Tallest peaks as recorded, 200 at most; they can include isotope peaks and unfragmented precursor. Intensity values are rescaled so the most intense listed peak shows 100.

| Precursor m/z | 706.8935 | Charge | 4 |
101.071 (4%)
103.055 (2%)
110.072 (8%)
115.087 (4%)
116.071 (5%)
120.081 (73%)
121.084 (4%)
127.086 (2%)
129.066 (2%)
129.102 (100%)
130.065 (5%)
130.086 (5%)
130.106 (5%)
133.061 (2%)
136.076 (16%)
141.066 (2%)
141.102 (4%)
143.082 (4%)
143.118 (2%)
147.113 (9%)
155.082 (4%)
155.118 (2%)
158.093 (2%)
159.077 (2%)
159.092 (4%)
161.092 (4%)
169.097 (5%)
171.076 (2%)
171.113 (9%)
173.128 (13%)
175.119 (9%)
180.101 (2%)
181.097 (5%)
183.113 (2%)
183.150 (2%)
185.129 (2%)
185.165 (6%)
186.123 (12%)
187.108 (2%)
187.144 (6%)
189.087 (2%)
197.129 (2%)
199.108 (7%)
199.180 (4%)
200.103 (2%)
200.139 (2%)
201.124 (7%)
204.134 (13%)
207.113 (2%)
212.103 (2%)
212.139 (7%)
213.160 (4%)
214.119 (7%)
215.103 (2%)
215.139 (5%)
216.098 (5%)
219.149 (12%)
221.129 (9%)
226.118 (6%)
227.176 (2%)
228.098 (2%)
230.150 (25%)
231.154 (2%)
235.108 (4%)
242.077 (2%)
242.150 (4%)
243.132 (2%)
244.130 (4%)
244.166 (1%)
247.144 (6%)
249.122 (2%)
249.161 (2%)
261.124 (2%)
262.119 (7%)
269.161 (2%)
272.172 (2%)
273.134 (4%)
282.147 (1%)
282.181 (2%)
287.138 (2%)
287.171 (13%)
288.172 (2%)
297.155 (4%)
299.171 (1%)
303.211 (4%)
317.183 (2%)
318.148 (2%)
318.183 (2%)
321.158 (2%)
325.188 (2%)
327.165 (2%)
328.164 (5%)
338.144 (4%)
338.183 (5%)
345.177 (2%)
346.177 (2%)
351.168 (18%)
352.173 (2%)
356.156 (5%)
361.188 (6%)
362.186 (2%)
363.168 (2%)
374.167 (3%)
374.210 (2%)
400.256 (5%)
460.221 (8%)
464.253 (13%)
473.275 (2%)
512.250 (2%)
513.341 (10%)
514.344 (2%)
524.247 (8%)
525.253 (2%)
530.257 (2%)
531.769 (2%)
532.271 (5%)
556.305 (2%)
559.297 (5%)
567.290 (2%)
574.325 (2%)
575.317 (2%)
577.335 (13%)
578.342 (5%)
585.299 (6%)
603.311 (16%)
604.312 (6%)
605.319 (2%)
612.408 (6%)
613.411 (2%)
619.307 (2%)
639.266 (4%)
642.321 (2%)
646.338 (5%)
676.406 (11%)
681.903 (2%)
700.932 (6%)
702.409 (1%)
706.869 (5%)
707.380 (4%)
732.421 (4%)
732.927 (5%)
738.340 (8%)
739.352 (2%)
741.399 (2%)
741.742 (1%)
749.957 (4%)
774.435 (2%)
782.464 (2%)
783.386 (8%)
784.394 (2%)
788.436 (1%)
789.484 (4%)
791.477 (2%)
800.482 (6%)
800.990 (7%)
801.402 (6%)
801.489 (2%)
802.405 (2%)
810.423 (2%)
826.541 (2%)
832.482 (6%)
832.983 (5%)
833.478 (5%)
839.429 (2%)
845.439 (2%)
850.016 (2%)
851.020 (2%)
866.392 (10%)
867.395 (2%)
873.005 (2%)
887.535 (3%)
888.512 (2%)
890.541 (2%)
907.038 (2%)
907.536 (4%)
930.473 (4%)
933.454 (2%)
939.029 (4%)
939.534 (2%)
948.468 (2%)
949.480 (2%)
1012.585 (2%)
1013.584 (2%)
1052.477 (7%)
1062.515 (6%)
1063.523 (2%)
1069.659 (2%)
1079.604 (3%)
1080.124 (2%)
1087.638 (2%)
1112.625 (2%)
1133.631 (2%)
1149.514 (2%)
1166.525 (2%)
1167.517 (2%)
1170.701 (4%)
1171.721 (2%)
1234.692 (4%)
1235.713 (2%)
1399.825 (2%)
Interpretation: TKSTGGAPTFNVTVTKTDKTLVLLM[Oxidation]GK (99%)
Formula: C124H214N32O40S
Theoretical neutral mass: 2823.5416 Da
Precursor mass error: +1.2 ppm
Matched intensity: 56%
Source protein: Profilin-1 (PFN1, P07737)
Location: 90-116
Species: Homo sapiens
Observed mass: 2823.545 Da
Stretches of unproven order: T1-K2, T4-G6, P8-T9, T13-V14, T17-K19
Labelled peaks:
129.102 y1-H2O
120.081 Imm-F
230.150 b2
351.168 y3
603.311 b7
287.171 y3-CH4SO
577.335 y5
464.253 y4
204.134 y2
186.123 y2-H2O
676.406 y6
513.341 y5-CH4SO
147.113 y1
783.386 b9-H2O
460.221 int PTFN
800.990 y15-CH4SO^2+ isotope
212.139 b2-H2O
1062.515 b11
361.188 int FNV
832.482 y15^2+
612.408 y6-CH4SO
585.299 b7-H2O
800.482 y15-CH4SO^2+
604.312 b7 isotope
801.402 b9
226.118 int GAP
732.927 y13^2+ isotope
130.086 y1-NH3
130.106 y1-H2O isotope
216.098 int TGG
578.342 y5 isotope
832.983 y15^2+ isotope
532.271 b6
400.256 y4-CH4SO
833.478 y15^2+ 2nd isotope
328.164 int PTF-H2O
159.092 b3^2+
121.084 Imm-F isotope
939.029 y17^2+
1234.692 y11
1170.701 y11-CH4SO
732.421 y13^2+
930.473 b10-H2O
789.484 y7
907.536 y17-CH4SO^2+ isotope
681.903 y12^2+
784.394 b9-H2O isotope
1069.659 y10-CH4SO
907.038 y17-CH4SO^2+
1063.523 b11 isotope
948.468 b10
890.541 y8
1012.585 y18^2+
374.210 int LLM[Oxidation]
187.108 y2-NH3
346.177 int PTF
345.177 int KTD
939.534 y17^2+ isotope
826.541 y8-CH4SO
288.172 y3-CH4SO isotope
352.173 y3 isotope
473.275 int VLLM[Oxidation]
231.154 b2 isotope
363.168 int TFN
873.005 y16-H2O^2+
613.411 y6-CH4SO isotope
317.183 b3
802.405 b9 isotope
531.769 b11^2+
605.319 b7 2nd isotope
318.148 int LM[Oxidation]G
327.165 int GAPT
514.344 y5-CH4SO isotope
801.489 y15-CH4SO^2+ 2nd isotope
299.171 b3-H2O

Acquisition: Origin (species): Homo sapiens. Digestion enzyme: trypsin. The experiment used HCD for fragmentation.